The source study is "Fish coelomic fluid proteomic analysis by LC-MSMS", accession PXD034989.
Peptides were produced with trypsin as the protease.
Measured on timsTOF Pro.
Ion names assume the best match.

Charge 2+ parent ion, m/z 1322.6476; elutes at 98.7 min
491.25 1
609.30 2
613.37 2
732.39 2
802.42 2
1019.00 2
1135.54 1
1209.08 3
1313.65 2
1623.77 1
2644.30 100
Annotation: y5+ 491.25 | y8+ 732.39 | y22++ 1135.54 | y23++ 1209.08 | b5+ 609.30 | b7-NH3+ 802.42 | precursor-H2O++ 1313.65 | precursor+ 2644.30
Assignment: NIFFSPLSVSM[Oxidation]ALSELC[Carbamidomethyl]LGAGGETK
Posterior probability: 60%
Other candidates: none of these (prob. 40%)
Measured neutral mass: 2643.281 Da